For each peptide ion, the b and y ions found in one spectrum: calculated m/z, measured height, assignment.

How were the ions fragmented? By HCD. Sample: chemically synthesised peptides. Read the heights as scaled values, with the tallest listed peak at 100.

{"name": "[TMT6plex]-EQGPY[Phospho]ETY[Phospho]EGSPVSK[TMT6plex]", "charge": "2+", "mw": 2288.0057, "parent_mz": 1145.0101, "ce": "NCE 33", "mz": [359.213, 376.276, 463.308, 487.271, 544.293, 562.376, 659.429, 746.461, 803.482, 873.367, 932.525, 1013.418, 1114.466, 1175.555, 1276.602, 1357.495, 1405.645, 1486.538, 1543.559, 1630.591, 1745.727, 1802.749, 1826.712, 1913.745], "intensity": [69, 63, 85, 100, 60, 5, 100, 17, 42, 2, 15, 17, 7, 8, 11, 4, 2, 10, 5, 5, 8, 8, 8, 4], "annotation": ["b1", "y1", "y2", "b2", "b3", "y3", "y4", "y5", "y6", "y12^2", "y7", "b6", "b7", "y8", "y9", "b8", "y10", "b9", "b10", "b11", "y12", "y13", "b13", "b14"]}

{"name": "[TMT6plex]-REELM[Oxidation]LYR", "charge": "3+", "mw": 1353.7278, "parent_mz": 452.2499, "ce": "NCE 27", "mz": [175.119, 193.639, 258.161, 299.655, 322.682, 338.182, 379.224, 451.266, 509.284, 590.815, 598.302, 711.386], "intensity": [82, 23, 33, 7, 100, 42, 41, 81, 58, 39, 30, 10], "annotation": ["y1", "b1^2", "b2^2", "y4^2", "b3^2", "y2", "b4^2", "y3", "b6^2", "b7^2", "y4", "y5"]}

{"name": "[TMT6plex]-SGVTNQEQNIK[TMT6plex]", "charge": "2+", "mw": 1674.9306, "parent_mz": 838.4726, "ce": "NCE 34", "mz": [317.202, 374.224, 376.276, 473.292, 489.360, 574.340, 603.403, 688.383, 731.461, 816.441, 860.504, 945.484, 988.562, 1102.605, 1203.653], "intensity": [27, 16, 100, 38, 24, 22, 28, 29, 21, 38, 22, 29, 17, 16, 19], "annotation": ["b1", "b2", "y1", "b3", "y2", "b4", "y3", "b5", "y4", "b6", "y5", "b7", "y6", "y7", "y8"]}

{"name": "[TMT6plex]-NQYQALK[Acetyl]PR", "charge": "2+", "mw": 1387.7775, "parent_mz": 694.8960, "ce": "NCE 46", "mz": [175.119, 272.172, 344.213, 442.277, 472.272, 555.361, 626.398, 635.335, 754.457, 763.394, 834.431, 917.520, 947.515, 1045.579], "intensity": [50, 68, 84, 15, 100, 10, 11, 41, 8, 61, 31, 6, 6, 3], "annotation": ["y1", "y2", "b1", "y3", "b2", "y4", "y5", "b3", "y6", "b4", "b5", "y7", "b6", "y8"]}

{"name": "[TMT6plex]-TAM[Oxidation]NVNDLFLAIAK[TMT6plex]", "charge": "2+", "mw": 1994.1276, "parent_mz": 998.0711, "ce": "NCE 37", "mz": [331.218, 376.276, 402.255, 447.313, 549.290, 560.397, 631.434, 663.333, 744.518, 762.402, 876.445, 891.586, 991.472, 1004.671, 1104.556, 1119.698, 1233.740, 1251.624, 1332.809, 1364.708, 1435.745, 1446.852, 1548.829, 1619.866], "intensity": [46, 83, 48, 100, 11, 54, 61, 17, 35, 11, 5, 29, 27, 34, 14, 8, 17, 12, 6, 7, 7, 6, 2, 2], "annotation": ["b1", "y1", "b2", "y2", "b3", "y3", "y4", "b4", "y5", "b5", "b6", "y6", "b7", "y7", "b8", "y8", "y9", "b9", "y10", "b10", "b11", "y11", "b12", "b13"]}

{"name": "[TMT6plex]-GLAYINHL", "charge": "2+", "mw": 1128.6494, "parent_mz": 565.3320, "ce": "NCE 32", "mz": [269.161, 287.192, 383.204, 400.276, 471.313, 496.288, 499.785, 634.376, 730.388, 747.460, 861.503], "intensity": [49, 3, 16, 7, 23, 2, 32, 60, 1, 42, 100], "annotation": ["y2", "b1", "y3", "b2", "b3", "y4", "b7^2", "b4", "y6", "b5", "b6"]}

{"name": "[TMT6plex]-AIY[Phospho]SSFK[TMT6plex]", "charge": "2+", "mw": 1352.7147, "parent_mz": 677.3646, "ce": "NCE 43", "mz": [301.207, 376.276, 414.291, 523.344, 610.376, 657.321, 697.408, 744.353, 831.385, 940.438, 978.453, 1053.522], "intensity": [100, 52, 50, 26, 18, 18, 24, 11, 7, 12, 3, 7], "annotation": ["b1", "y1", "b2", "y2", "y3", "b3", "y4", "b4", "b5", "y5", "b6", "y6"]}

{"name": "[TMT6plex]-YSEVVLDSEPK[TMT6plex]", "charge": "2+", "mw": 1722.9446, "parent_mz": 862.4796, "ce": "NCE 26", "mz": [376.276, 393.234, 473.328, 480.266, 602.371, 609.308, 689.403, 708.377, 804.430, 807.445, 917.514, 920.529, 1016.583, 1035.556, 1115.651, 1122.588, 1244.694, 1251.631, 1331.726], "intensity": [5, 18, 100, 8, 6, 25, 56, 32, 18, 30, 23, 17, 18, 49, 9, 7, 4, 36, 12], "annotation": ["y1", "b1", "y2", "b2", "y3", "b3", "y4", "b4", "y5", "b5", "y6", "b6", "y7", "b7", "y8", "b8", "y9", "b9", "y10"]}

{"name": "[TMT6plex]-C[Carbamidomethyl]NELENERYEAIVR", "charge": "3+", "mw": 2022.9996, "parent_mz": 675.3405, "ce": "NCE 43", "mz": [175.119, 274.187, 387.271, 390.201, 453.761, 458.309, 504.244, 518.283, 575.304, 587.351, 633.286, 637.803, 696.367, 719.335, 746.370, 750.414, 760.889, 783.856, 817.910, 819.375, 875.413, 875.917, 925.451, 989.456, 1118.499], "intensity": [100, 14, 9, 20, 11, 32, 29, 2, 9, 14, 53, 7, 6, 3, 17, 19, 2, 24, 2, 10, 13, 2, 3, 3, 3], "annotation": ["y1", "y2", "y3", "b1", "y7^2", "y4", "b2", "y8^2", "y9^2", "y5", "b3", "b8^2", "y11^2", "b9^2", "b4", "y6", "y12^2", "b10^2", "y13^2", "b11^2", "b5", "b12^2", "b13^2", "b6", "b7"]}

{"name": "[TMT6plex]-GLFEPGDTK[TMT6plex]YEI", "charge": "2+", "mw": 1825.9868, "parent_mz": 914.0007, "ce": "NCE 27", "mz": [287.192, 400.276, 547.344, 576.311, 676.387, 702.400, 783.932, 830.461, 848.453, 882.513, 945.488, 997.540, 1151.615, 1280.657, 1427.726], "intensity": [6, 27, 23, 4, 100, 27, 29, 5, 80, 65, 61, 4, 75, 15, 12], "annotation": ["b1", "b2", "b3", "y8^2", "b4", "b9^2", "b10^2", "b6", "b11^2", "y5", "b7", "y6", "y8", "y9", "y10"]}

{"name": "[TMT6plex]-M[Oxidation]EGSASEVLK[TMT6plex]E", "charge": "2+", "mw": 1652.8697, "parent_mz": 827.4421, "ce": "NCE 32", "mz": [377.206, 505.318, 506.248, 618.402, 650.302, 717.471, 721.339, 753.916, 846.513, 933.545, 937.413, 1004.583, 1036.482, 1091.615, 1148.636, 1277.679], "intensity": [31, 92, 33, 80, 16, 61, 12, 75, 39, 73, 37, 57, 31, 31, 100, 100], "annotation": ["b1", "y2", "b2", "y3", "b4", "y4", "b5", "b10^2", "y5", "y6", "b7", "y7", "b8", "y8", "y9", "y10"]}

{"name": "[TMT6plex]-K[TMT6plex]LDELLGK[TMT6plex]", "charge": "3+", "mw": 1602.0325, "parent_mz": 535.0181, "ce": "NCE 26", "mz": [294.218, 350.760, 376.276, 408.273, 433.297, 472.794, 529.337, 546.381, 585.879, 614.389, 659.465, 788.508, 903.535, 1016.619], "intensity": [5, 6, 5, 100, 28, 31, 48, 19, 40, 5, 11, 33, 2, 2], "annotation": ["b1^2", "b2^2", "y1", "b3^2", "y2", "b4^2", "b5^2", "y3", "b6^2", "b7^2", "y4", "y5", "y6", "y7"]}